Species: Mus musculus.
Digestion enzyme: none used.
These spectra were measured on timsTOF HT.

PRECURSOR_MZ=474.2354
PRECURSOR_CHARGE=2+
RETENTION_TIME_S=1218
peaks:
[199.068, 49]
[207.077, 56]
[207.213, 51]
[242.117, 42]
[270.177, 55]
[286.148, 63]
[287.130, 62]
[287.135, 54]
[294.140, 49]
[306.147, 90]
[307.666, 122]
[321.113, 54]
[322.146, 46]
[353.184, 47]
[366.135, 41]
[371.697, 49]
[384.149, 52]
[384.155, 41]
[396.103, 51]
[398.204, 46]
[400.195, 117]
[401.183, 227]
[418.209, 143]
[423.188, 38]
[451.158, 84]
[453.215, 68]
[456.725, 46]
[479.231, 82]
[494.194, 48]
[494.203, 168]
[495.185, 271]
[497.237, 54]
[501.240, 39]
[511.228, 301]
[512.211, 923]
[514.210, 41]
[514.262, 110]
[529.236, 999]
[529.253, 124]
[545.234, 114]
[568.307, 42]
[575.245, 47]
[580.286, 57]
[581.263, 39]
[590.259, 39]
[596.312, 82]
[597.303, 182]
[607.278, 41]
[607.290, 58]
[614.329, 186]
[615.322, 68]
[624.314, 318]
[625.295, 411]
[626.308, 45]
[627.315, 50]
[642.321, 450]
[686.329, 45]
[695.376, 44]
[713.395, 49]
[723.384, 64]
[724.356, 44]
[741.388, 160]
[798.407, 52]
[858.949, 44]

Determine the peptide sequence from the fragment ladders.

The precursor at m/z 474.2354 with charge 2+ has a neutral mass of 946.456 Da.

b ions read from the N-terminal end; the starting point is a proton (1.007):
b? 287.135: +286.128 = a gap, left open
b? 401.183: +114.048 = N
b? 529.236: +128.053 = Q
b? 642.321: +113.085 = L/I
b? 741.388: +99.067 = V
b? 798.407: +57.019 = G
Last b -> MH+ - H2O (whole peptide): 131.05 = M

What the steps support is [gap 286.128]NQLVGM; they leave the rest open. L = Leu or Ile.

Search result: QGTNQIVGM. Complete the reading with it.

286.128 = QGT (calculated 286.128)
Calculated mass 946.454 Da; observed 946.456 Da.

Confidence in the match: 99%
Peak identities: y2 = 207.08, b3 = 287.14, y3 = 306.15, b4-NH3 = 384.15, b4 = 401.18, a5 = 501.24, b5-H2O = 511.23, b5-NH3 = 512.21, b5 = 529.24, a6 = 614.33, b6-H2O = 624.31, b6-NH3 = 625.30, b6 = 642.32, a7 = 713.40, b7-H2O = 723.38, b7-NH3 = 724.36, b7 = 741.39, b8 = 798.41